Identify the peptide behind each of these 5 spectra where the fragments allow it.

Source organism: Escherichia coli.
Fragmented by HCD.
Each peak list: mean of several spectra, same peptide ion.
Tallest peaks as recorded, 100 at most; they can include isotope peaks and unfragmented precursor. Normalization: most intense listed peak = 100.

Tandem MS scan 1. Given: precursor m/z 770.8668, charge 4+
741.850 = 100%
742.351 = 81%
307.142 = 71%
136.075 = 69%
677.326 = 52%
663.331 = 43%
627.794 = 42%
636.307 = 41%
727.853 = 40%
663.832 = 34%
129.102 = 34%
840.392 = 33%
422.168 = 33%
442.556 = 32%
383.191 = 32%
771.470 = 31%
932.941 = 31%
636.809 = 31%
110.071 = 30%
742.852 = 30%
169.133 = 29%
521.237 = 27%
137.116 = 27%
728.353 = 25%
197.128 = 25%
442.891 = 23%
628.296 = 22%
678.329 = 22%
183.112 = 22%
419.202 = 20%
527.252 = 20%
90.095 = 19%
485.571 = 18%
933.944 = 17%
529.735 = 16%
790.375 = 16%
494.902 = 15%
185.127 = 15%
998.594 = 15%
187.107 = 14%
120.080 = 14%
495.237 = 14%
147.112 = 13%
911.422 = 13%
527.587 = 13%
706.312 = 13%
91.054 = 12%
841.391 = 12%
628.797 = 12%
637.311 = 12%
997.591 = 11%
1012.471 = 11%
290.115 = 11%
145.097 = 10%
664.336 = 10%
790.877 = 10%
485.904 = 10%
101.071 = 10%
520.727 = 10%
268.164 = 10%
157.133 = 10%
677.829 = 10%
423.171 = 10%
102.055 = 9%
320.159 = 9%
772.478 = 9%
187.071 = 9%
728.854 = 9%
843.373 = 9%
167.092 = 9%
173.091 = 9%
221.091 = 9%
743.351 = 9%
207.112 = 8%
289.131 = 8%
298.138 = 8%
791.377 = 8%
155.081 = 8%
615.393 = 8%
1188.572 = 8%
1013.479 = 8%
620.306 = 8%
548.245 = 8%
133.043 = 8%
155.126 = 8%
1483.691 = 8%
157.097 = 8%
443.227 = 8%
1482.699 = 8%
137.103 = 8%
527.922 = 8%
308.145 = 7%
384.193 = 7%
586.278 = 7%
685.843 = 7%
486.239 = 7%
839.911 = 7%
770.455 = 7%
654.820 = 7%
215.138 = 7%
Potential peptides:
* RFDETGHSQIM(+57.02)VEPVADVTAYGVVDC(+57.02)K - 0.75
* RFDETGHSQIMVE(+57.02)PVADVTAYGVVDC(+57.02)K - 0.10
* RFDETGHSQIMVEPVAD(+57.02)VTAYGVVDC(+57.02)K - 0.10
What each peak is, taking the likeliest candidate: 307.142 y2 | 136.075 imm. Y | 677.326 y6 | 129.102 y1-H2O | 840.392 y7 | 422.168 y3 | 383.191 int(PVAD) | 110.071 imm. H | 521.237 y4 | 678.329 y6+i | 419.202 b3 | 529.735 b9^2 | 120.080 imm. F | 147.112 y1 | 911.422 y8 | 706.312 b6 | 841.391 y7+i | 1012.471 y9 | 290.115 y2-NH3 | 101.071 imm. Q | 520.727 b9-H2O^2 | 268.164 int(PVA) | 423.171 y3+i | 102.055 imm. E | 320.159 int(YGV) | 843.373 b7 | 289.131 y2-H2O | 1013.479 y9+i | 620.306 y5 | 548.245 b4 | 133.043 imm. C(cam) | 308.145 y2+i | 384.193 int(PVAD)+i | 586.278 b10^2

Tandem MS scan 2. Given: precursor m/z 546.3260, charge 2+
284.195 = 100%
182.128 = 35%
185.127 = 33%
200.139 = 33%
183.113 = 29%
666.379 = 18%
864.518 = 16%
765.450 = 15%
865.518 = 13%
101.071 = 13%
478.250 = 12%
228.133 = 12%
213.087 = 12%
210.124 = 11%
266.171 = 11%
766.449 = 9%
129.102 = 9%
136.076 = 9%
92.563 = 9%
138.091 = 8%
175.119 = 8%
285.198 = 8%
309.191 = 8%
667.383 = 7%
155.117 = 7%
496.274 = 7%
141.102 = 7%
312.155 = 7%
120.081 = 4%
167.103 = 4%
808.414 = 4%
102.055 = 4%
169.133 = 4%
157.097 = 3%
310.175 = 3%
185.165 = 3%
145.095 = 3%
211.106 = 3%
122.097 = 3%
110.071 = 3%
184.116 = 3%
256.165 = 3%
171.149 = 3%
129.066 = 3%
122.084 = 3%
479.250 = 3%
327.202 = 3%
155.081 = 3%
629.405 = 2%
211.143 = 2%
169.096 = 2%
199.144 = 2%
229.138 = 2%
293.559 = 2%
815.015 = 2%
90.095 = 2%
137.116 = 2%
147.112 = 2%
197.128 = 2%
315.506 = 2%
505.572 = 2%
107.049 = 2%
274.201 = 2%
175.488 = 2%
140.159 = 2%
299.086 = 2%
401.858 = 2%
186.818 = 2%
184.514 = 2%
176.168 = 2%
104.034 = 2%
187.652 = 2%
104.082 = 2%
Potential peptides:
* QVVVGLPDVR(+10.01) - 0.99
Backbone bonds with an ion: 6 of 9
What each peak is: 284.195 y2 | 185.127 y1 | 200.139 a2 | 666.379 y6 | 864.518 y8 | 765.450 y7 | 865.518 y8+i | 101.071 a1 | 228.133 b2 | 213.087 int(PD) | 210.124 b2-H2O | 766.449 y7+i | 129.102 int(VG-CO) | 285.198 y2+i | 309.191 b3-H2O | 667.383 y6+i | 496.274 y4 | 312.155 int(PDV) | 157.097 int(VG) | 310.175 b3-NH3 | 211.106 b2-NH3 | 256.165 int(VVG) | 171.149 int(VV-CO) | 327.202 b3 | 211.143 int(LP) | 199.144 int(VV) | 229.138 b2+i

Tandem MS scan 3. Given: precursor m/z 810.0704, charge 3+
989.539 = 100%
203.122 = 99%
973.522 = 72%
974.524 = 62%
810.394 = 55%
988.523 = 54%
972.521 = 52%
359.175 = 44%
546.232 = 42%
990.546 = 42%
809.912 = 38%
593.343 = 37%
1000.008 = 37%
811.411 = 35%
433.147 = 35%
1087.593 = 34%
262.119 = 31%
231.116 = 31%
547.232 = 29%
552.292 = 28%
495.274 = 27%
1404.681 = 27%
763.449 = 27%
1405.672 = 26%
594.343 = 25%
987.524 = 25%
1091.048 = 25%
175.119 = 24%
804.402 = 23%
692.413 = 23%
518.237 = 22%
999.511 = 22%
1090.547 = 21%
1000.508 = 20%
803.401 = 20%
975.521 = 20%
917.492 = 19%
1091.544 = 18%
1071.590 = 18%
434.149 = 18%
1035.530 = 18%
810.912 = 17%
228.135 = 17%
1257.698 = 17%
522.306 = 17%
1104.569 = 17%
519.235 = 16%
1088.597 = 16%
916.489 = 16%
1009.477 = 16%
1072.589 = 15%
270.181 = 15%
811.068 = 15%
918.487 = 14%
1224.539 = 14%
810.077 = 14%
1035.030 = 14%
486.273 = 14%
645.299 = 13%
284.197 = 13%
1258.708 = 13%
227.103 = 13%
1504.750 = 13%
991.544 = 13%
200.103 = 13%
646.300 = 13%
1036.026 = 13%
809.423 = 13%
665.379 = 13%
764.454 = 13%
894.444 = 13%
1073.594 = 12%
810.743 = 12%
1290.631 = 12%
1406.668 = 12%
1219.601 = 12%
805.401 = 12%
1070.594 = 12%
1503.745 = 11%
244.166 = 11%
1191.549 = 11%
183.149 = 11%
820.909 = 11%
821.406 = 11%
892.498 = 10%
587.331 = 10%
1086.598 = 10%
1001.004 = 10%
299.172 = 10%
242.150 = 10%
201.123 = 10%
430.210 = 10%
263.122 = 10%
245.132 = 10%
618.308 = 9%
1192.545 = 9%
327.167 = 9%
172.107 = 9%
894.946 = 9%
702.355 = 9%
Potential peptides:
* MVQAPIF(+0.98)HVNADDPEAVAFVTR - 0.99
Backbone bonds with an ion: 16 of 21
What each peak is: 989.539 y9 | 203.122 a2 | 972.521 y9-NH3 | 359.175 b3 | 990.546 y9+i | 593.343 y5 | 1000.008 y18^2 | 231.116 b2 | 495.274 y9^2 | 1404.681 y13 | 763.449 y7 | 1405.672 y13+i | 594.343 y5+i | 1091.048 y20-H2O^2+i | 175.119 y1 | 804.402 parent-NH3^3 | 692.413 y6 | 1090.547 y20-H2O^2 | 1000.508 y18^2+i | 1091.544 y20-H2O^2+2i | 228.135 int(VQ) | 522.306 y4 | 1104.569 y10 | 810.077 parent^3 | 486.273 y9-H2O^2 | 227.103 int(PE) | 1504.750 y14+i | 991.544 y9+2i | 200.103 int(QA) | 764.454 y7+i | 1290.631 y12 | 1406.668 y13+2i | 1219.601 y11 | 1503.745 y14 | 820.909 y15^2 | 821.406 y15^2+i | 892.498 y8 | 1001.004 y18^2+2i | 299.172 int(VQA) | 242.150 int(AVA) | 201.123 int(VT) | 430.210 b4 | 172.107 int(QA-CO)

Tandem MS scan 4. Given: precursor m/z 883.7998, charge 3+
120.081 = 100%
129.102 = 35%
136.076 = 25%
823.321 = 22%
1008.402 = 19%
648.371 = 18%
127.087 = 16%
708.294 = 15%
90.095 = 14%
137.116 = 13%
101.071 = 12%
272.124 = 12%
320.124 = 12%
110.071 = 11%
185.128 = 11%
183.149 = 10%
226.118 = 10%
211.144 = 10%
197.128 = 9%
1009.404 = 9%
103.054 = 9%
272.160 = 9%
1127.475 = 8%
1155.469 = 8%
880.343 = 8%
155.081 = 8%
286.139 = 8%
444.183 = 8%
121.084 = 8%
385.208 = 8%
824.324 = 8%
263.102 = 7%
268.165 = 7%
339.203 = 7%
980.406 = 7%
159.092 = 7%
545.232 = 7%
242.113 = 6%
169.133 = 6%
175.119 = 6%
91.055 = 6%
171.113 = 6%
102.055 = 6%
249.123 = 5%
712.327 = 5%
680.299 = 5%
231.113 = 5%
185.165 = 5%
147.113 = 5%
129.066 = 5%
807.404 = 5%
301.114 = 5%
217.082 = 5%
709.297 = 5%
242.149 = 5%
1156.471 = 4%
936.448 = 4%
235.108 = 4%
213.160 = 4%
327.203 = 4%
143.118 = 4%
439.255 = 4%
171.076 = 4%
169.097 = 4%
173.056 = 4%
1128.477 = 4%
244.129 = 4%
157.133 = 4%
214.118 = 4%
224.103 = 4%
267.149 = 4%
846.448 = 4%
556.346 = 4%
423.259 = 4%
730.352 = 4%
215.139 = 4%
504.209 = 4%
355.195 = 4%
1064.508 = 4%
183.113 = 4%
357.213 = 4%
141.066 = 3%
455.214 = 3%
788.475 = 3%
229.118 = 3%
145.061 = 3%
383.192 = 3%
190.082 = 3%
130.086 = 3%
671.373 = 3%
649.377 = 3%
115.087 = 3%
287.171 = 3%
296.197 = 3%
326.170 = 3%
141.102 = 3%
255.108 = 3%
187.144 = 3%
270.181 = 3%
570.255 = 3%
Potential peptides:
* SGVSLEGINYLDGGISDAIPVK(+8.01)EAAR(+10.01) - 0.60
* other - 0.40
What each peak is: 136.076 imm. Y | 185.128 y1 | 226.118 b3-H2O | 102.055 imm. E | 327.203 y3 | 244.129 b3 | 788.475 y7 | 145.061 b2

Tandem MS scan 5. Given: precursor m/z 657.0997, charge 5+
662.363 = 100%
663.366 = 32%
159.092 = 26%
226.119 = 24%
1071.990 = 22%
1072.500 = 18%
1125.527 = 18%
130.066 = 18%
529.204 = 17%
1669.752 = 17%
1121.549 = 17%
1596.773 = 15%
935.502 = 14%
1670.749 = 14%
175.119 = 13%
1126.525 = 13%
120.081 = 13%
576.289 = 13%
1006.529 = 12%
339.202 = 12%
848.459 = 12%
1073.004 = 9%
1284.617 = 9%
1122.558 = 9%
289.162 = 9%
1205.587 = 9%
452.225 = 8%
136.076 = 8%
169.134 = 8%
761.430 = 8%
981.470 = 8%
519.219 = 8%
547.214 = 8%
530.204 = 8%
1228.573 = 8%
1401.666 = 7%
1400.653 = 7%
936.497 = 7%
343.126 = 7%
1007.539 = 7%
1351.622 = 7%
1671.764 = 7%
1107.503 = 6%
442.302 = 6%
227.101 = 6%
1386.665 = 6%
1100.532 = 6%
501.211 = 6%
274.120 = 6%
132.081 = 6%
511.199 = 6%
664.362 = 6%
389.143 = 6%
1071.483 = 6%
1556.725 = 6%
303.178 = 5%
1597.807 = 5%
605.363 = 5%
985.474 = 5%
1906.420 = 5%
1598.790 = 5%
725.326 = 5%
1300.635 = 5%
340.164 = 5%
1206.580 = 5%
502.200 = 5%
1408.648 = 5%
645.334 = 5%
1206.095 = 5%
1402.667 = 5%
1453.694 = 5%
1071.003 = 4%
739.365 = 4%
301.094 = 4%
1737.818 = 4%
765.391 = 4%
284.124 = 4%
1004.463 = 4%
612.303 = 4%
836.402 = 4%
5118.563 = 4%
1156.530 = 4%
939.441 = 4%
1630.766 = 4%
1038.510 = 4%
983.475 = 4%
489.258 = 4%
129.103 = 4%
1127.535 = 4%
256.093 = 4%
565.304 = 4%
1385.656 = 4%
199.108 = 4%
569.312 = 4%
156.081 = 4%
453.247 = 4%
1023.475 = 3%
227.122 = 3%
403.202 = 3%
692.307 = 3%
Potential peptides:
* C(+57.02)SEGSPEGFNPQLFTSGTTYDASSVPLYNR - 0.90
Backbone bonds with an ion: 13 of 29
What each peak is: 662.363 y5 | 663.366 y5+i | 1121.549 y10 | 935.502 y8 | 175.119 y1 | 120.081 imm. F | 1006.529 y9 | 339.202 int(PQL) | 848.459 y7 | 1284.617 y11 | 1122.558 y10+i | 289.162 y2 | 452.225 y3 | 136.076 imm. Y | 761.430 y6 | 936.497 y8+i | 1007.539 y9+i | 1100.532 y20-NH3^2 | 664.362 y5+2i | 340.164 int(NPQ) | 645.334 y5-NH3 | 284.124 int(PEG) | 1630.766 y15 | 565.304 y4 | 1385.656 y12 | 453.247 int(NPQL)